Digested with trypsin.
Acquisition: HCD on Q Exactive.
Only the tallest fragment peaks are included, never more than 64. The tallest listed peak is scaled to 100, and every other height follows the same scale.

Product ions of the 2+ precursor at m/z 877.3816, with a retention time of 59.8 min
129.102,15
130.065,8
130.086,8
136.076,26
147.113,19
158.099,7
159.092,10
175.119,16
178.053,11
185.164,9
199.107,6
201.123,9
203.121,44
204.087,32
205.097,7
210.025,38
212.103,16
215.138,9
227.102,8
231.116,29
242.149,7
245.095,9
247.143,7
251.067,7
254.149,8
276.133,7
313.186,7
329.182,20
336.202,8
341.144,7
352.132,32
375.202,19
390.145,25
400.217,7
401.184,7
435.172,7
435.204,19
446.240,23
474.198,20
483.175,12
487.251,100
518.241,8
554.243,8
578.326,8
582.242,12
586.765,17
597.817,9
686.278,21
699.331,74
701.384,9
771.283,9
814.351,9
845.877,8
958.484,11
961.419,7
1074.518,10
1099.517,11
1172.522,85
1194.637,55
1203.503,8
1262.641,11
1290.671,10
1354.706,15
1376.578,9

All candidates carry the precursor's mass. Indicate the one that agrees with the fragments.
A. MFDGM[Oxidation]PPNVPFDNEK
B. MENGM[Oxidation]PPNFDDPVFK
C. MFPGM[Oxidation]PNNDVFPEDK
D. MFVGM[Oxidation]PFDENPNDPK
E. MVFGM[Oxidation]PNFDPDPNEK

Answer: E
b and y ions that find a matching peak: 1 for A, 1 for B, 1 for C, 6 for D and 11 for E.

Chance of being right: 0.99
Fragment matches: 129.102 y1-H2O | 130.086 y1-NH3 | 147.113 y1 | 203.121 a2 | 231.116 b2 | 341.144 int. PNE | 352.132 int. FGM[Oxidation] | 435.204 b4 | 474.198 int. PNFD | 487.251 y4 | 518.241 b5-CH4SO | 554.243 a5 | 582.242 b5 | 586.765 y10²⁺ | 686.278 int. PNFDPD | 699.331 y6 | 814.351 y7 | 961.419 y8 | 1172.522 y10 | 1376.578 y12